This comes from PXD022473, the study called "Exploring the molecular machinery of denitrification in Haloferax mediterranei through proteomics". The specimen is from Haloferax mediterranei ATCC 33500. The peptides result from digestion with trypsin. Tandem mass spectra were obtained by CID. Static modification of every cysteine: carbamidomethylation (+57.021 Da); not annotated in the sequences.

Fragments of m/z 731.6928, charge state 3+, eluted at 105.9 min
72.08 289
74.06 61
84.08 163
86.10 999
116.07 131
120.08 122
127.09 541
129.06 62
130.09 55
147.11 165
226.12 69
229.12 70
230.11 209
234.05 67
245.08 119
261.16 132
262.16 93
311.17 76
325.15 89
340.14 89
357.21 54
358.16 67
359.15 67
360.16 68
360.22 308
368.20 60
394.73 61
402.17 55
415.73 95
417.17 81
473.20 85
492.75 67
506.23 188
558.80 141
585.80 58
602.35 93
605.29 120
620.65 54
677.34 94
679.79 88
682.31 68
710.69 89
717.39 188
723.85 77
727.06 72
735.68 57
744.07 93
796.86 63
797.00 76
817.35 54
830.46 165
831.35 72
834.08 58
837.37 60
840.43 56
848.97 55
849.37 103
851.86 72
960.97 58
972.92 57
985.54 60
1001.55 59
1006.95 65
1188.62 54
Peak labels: 147.11 [y1], 74.06 [y1++], 261.16 [y2], 360.22 [y3], 602.35 [y5], 717.39 [y6], 830.46 [y7], 415.73 [y7++], 1001.55 [y8], 558.80 [y9++], 230.11 [b2], 359.15 [b3], 506.23 [b4], 605.29 [b5], 849.37 [b7], 682.31 [b11++], 130.09 [y1-NH3], 831.35 [b7-H2O], 851.86 [b14-H2O++], 358.16 [int DEL], 72.08 [imm(V)], 84.08 [imm(K-NH3)], 86.10 [imm(L/I)], 120.08 [imm(F)]
Match: TQEFVDELDDK(+43.01)LDEIVNK
Match probability: 90%
Alternatives: none
PTMs: carbamylation on K11
Chemical formula: C94H149N23O37
Precursor mass error: +3.7 ppm
Explained intensity: 55%
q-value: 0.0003
Protein's organism: Haloferax mediterranei
Precursor neutral mass: 2192.057 Da